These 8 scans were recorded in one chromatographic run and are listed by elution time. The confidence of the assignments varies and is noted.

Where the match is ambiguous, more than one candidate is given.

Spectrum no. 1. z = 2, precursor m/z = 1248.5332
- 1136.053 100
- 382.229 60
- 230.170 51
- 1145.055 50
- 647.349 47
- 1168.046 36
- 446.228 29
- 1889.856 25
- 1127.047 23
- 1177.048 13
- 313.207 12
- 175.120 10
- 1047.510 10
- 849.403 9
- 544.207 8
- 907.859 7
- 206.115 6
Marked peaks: 175.12 is y(1) +R, 647.35 is y(6), 849.40 is y(8) +SD, 1047.51 is y(10) +PT, 544.21 is b(2) +[+229.1629]-M[+15.9949]S[+79.9663], 446.23 is b(2)-H3PO4, 230.17 is whole tag
Top candidate: [+229.1629]-M[+15.9949]S[+79.9663]PM[+15.9949]GTASGSNSPTSDSASVQR [0.55]

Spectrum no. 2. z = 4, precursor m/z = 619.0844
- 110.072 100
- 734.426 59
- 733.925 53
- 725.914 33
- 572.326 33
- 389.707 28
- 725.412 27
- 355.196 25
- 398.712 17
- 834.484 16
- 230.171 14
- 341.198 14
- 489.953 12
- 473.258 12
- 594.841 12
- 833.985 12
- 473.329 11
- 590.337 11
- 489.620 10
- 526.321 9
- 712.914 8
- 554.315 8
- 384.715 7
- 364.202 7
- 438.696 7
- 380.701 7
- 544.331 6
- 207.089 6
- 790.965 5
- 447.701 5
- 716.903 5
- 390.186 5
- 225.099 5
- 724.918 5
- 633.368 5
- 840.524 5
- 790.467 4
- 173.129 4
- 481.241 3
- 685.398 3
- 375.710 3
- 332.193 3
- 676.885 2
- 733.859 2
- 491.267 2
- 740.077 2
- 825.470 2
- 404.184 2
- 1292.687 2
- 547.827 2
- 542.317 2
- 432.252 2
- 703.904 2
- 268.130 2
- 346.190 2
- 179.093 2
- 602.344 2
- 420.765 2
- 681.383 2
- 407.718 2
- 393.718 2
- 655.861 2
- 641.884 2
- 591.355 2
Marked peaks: 473.33 is y(2) +PK[+229.1629], 840.52 is y(5) +PNR, 420.77 is y(5)++, 591.36 is y(8)++ +ANR, 641.88 is y(9)++ +T, 685.40 is y(10)++ +S, 733.93 is y(11)++ +P, 489.62 is y(11)+++, 790.47 is y(12)++ +I, 491.27 is b(3) +[+229.1629]-SSS, 590.34 is b(4) +V, 364.20 is b(5)++ +H, 447.70 is b(6)++ +S[+79.9663], 633.37 is y(9)-NH3++, 676.89 is y(10)-NH3++, 724.92 is y(11)-H2O++, 725.41 is y(11)-NH3++, 473.26 is b(3)-H2O, 572.33 is b(4)-H2O, 355.20 is b(5)-H2O++, 398.71 is b(6)-H3PO4++, 438.70 is b(6)-H2O++, 110.07 is Imm-H, 230.17 is whole tag, 489.95 is y(11)+++ isotope, 725.91 is y(11)-NH3++ isotope, 734.43 is y(11)++ isotope, 790.97 is y(12)++ isotope
Top candidate: [+229.1629]-SSSVHS[+79.9663]IPSTANRPNRPK[+229.1629] [0.50]; else [+229.1629]-S[+79.9663]SSVHSIPSTANRPNRPK[+229.1629] [0.20]; else [+229.1629]-SSS[+79.9663]VHSIPSTANRPNRPK[+229.1629] [0.15]; else [+229.1629]-SS[+79.9663]SVHSIPSTANRPNRPK[+229.1629] [0.10]
Protein: Calcium-activated potassium channel subunit alpha-1 (Kcnma1, Q08460)

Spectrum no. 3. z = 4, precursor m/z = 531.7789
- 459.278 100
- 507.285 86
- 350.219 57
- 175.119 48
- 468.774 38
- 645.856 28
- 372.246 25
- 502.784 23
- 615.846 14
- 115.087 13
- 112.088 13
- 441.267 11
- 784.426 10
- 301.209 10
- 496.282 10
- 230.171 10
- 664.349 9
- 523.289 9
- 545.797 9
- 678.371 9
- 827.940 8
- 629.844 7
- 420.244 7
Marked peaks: 175.12 is y(1) +R, 350.22 is y(6)++, 301.21 is b(1) +[+229.1629]-A, 372.25 is b(2) +A, 459.28 is b(3) +S, 545.80 is b(8)++, 629.84 is b(10)++ +PA, 420.24 is y(8)-H3PO4++, 468.77 is y(9)-H3PO4++, 784.43 is y(14)-H3PO4++, 827.94 is y(15)-H3PO4++, 441.27 is b(3)-H2O, 664.35 is b(11)-H3PO4++, 507.29 is precursor-H3PO4++++, 112.09 is Imm-R-NH3, 230.17 is whole tag
Top candidate: [+229.1629]-AASPYSQRPAS[+79.9663]PTAVRR [0.98]
Bonds covered: 7 of 16
Protein: Plakophilin-4 (Pkp4, Q68FH0)
Stretches of unproven order: P4-R8, P9-A10, P12-R16

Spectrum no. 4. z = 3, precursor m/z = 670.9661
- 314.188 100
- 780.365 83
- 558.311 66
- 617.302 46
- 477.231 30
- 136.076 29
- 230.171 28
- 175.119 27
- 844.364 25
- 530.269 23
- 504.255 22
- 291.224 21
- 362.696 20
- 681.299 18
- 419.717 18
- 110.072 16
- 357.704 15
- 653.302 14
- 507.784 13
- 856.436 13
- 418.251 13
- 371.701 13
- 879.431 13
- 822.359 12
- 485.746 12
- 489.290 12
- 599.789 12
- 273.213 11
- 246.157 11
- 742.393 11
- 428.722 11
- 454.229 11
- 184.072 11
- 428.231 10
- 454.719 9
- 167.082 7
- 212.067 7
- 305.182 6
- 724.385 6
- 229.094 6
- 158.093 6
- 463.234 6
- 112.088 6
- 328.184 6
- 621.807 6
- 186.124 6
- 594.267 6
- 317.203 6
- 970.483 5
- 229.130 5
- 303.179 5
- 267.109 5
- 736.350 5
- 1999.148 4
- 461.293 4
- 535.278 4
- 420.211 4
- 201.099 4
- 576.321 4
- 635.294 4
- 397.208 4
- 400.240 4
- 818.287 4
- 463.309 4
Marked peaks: 175.12 is y(1) +R, 246.16 is y(2) +A, 594.27 is y(6), 681.30 is y(7) +S, 844.36 is y(8) +Y, 317.20 is b(1) +[+229.1629]-S, 418.25 is b(2) +T, 489.29 is b(3) +A, 158.09 is y(1)-NH3, 229.13 is y(2)-NH3, 530.27 is y(6)-CH4SO, 617.30 is y(7)-CH4SO, 780.37 is y(8)-CH4SO, 879.43 is y(9)-CH4SO, 400.24 is b(2)-H2O, 558.31 is b(4)-H3PO4, 742.39 is b(6)-H3PO4, 822.36 is b(6)-H2O, 856.44 is b(7)-H3PO4, 970.48 is b(8)-H3PO4, 461.29 is a(3), 112.09 is Imm-R-NH3, 136.08 is Imm-Y, 230.17 is whole tag
Top candidate: [+229.1629]-STAS[+79.9663]PSNNVYSGGSM[+15.9949]AR [0.80]; else [+229.1629]-STASPS[+79.9663]NNVYSGGSM[+15.9949]AR [0.20]
Protein: Serine/threonine-protein kinase MARK1 (Mark1, Q8VHJ5)

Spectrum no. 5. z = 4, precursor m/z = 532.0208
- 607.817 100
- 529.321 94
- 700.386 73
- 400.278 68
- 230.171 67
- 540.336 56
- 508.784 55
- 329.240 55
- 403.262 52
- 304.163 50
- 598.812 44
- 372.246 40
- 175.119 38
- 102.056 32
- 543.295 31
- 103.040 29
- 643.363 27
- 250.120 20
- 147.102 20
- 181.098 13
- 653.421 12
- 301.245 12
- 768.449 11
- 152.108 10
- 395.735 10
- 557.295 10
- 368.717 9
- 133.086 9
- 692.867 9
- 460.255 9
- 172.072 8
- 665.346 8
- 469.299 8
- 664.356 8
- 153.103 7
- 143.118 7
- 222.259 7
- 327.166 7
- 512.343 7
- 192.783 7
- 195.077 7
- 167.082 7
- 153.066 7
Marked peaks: 175.12 is y(1) +R, 304.16 is y(2) +E, 395.74 is y(4)++ +K[+229.1629]E, 460.26 is y(5)++ +E, 508.78 is y(6)++ +P, 329.24 is b(1) +[+229.1629]-V, 400.28 is b(2) +A, 529.32 is b(3) +E, 643.36 is b(4) +N, 700.39 is b(5) +G, 543.30 is y(7)-H3PO4++, 607.82 is y(8)-H3PO4++, 664.36 is y(9)-H3PO4++, 692.87 is y(10)-H3PO4++, 301.25 is a(1), 172.07 is int(NG), 102.06 is Imm-E, 230.17 is whole tag
Top candidate: [+229.1629]-VAENGLES[+79.9663]PEK[+229.1629]EER [0.99]
Bonds covered: 10 of 13
Protein: Serine/threonine-protein kinase LMTK3 (Lmtk3, Q5XJV6)
Stretches of unproven order: L6-S8, K11-E12

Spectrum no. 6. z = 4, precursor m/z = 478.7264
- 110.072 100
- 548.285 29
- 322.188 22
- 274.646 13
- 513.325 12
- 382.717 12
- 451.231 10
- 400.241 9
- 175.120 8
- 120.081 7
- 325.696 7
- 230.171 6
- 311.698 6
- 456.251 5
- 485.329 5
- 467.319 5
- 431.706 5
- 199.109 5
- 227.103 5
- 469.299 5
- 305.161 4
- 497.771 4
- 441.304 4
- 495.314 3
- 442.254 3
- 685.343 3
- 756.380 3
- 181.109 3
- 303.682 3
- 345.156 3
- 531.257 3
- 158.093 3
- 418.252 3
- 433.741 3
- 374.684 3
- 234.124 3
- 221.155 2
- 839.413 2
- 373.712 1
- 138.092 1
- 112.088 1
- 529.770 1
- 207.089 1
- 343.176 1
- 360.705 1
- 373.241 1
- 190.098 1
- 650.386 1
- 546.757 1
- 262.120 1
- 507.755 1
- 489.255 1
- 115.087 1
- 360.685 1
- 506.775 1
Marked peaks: 175.12 is y(1) +R, 322.19 is y(2) +F, 451.23 is y(3) +E, 548.29 is y(4) +P, 274.65 is y(4)++, 685.34 is y(5) +H, 343.18 is y(5)++, 756.38 is y(6) +A, 374.68 is b(4)++, 431.71 is b(5)++ +N, 158.09 is y(1)-NH3, 305.16 is y(2)-NH3, 531.26 is y(4)-NH3, 839.41 is y(7)-CH4SO, 400.24 is b(2)-H3PO4, 513.33 is b(3)-H3PO4, 650.39 is b(4)-H3PO4, 325.70 is b(4)-H3PO4++, 382.72 is b(5)-H3PO4++, 456.25 is b(6)-H3PO4++, 529.77 is b(7)-H3PO4++, 199.11 is int(PE-CO), 227.10 is int(PE), 234.12 is int(NF-CO), 262.12 is int(NF), 110.07 is Imm-H, 112.09 is Imm-R-NH3, 120.08 is Imm-F, 230.17 is whole tag
Top candidate: [+229.1629]-T[+79.9663]SIHNFM[+15.9949]AHPEFR [0.65]; else [+229.1629]-TS[+79.9663]IHNFM[+15.9949]AHPEFR [0.35]
Protein: Plasma membrane calcium-transporting ATPase 2 (Atp2b2, Q9R0K7)

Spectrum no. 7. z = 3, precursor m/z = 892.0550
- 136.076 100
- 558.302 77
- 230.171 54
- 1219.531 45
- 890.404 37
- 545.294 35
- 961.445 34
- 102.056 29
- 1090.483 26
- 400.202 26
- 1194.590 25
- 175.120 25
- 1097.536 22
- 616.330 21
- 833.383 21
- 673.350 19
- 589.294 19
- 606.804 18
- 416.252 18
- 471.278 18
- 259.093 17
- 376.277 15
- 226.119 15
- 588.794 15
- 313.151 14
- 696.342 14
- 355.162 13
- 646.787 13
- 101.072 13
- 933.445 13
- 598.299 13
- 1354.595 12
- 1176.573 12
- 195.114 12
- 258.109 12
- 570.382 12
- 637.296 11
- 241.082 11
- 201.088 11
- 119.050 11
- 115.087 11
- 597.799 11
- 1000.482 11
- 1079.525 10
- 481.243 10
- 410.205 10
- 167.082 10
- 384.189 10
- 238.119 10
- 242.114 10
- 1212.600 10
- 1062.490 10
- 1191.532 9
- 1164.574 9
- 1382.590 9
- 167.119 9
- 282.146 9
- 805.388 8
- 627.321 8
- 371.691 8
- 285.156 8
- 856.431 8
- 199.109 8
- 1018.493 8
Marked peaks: 175.12 is y(1) +R, 558.30 is y(6), 646.79 is y(14)++, 416.25 is b(1) +[+229.1629]-W, 545.29 is b(2) +E, 616.33 is b(3) +A, 673.35 is b(4) +G, 833.38 is b(5) +C[+57.0215], 890.40 is b(6) +G, 961.45 is b(7) +A, 1090.48 is b(8) +E, 1219.53 is b(9) +E, 1382.59 is b(10) +Y, 627.32 is y(7)-H3PO4, 856.43 is y(10)-H3PO4, 1000.48 is y(12)-H3PO4, 1097.54 is y(13)-H3PO4, 1194.59 is y(14)-H3PO4, 597.80 is y(14)-H3PO4++, 805.39 is a(5), 933.45 is a(7), 1062.49 is a(8), 1191.53 is a(9), 1354.60 is a(10), 167.12 is int(PP-CO), 195.11 is int(PP), 201.09 is int(EA), 241.08 is int(EE-H2O), 242.11 is int(PSG), 258.11 is int(EAG), 259.09 is int(EE), 282.15 is int(PPS), 313.15 is int(PSGA), 384.19 is int(PSGAA), 410.21 is int(PPSGA), 481.24 is int(PPSGAA), 102.06 is Imm-E, 136.08 is Imm-Y, 230.17 is whole tag, 598.30 is y(14)-H3PO4++ isotope
Top candidate: [+229.1629]-WEAGC[+57.0215]GAEEYPPSGAASS[+79.9663]PGSAAR [0.95]
Bonds covered: 12 of 23
Protein: Serine/threonine-protein kinase LMTK1 (Aatk, Q80YE4)
Stretches of unproven order: P11-S18, P19-A23

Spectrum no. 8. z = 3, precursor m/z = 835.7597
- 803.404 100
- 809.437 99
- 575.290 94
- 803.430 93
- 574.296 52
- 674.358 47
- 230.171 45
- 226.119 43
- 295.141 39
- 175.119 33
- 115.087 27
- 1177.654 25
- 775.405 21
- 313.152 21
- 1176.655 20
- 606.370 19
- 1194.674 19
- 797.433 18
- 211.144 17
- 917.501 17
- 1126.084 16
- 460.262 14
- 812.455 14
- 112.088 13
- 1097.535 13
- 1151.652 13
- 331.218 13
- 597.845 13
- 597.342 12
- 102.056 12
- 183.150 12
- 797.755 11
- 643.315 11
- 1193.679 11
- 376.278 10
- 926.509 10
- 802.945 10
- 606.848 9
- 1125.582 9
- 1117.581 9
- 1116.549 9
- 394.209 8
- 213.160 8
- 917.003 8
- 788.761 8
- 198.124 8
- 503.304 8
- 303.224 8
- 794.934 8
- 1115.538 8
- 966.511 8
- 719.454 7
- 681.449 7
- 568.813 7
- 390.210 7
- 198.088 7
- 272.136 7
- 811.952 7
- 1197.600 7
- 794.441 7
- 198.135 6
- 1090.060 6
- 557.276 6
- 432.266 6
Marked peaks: 175.12 is y(1) +R, 390.21 is y(3) +TN, 574.30 is y(5) +PS, 331.22 is b(1) +[+229.1629]-T, 460.26 is b(2) +E, 575.29 is b(3) +D, 674.36 is b(4) +V, 803.40 is b(5) +E, 1115.54 is b(8) +PQS, 272.14 is y(2)-NH3, 643.32 is y(6)-H3PO4, 1193.68 is y(11)-H3PO4, 597.34 is y(11)-H3PO4++, 802.95 is y(15)-H3PO4++, 917.00 is y(17)-H3PO4++, 557.28 is b(3)-H2O, 1097.54 is b(8)-H2O, 917.50 is b(15)-H3PO4++, 303.22 is a(1), 432.27 is a(2), 775.41 is a(5), 295.14 is int(PQS-H2O), 313.15 is int(PQS), 102.06 is Imm-E, 112.09 is Imm-R-NH3, 230.17 is whole tag, 597.85 is y(11)-H3PO4++ isotope, 1116.55 is b(8) isotope
Top candidate: [+229.1629]-TEDVEPQSVPLLARS[+79.9663]PSTNR [0.99]
Bonds covered: 9 of 19
Protein: Receptor-type tyrosine-protein phosphatase alpha (Ptpra, P18052)
Stretches of unproven order: P6-S8, V9-S15, P16-S17, T18-N19

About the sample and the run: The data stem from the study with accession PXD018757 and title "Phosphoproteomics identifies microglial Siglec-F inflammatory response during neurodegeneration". Origin (species): Mus musculus. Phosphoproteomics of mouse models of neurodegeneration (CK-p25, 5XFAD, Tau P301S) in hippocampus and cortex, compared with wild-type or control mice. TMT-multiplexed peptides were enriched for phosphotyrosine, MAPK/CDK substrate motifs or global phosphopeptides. Sample conditions: method: TMT labelled, phosphopeptide enrichment, LC-MS/MS. The protease used was trypsin. Fragmentation used: HCD.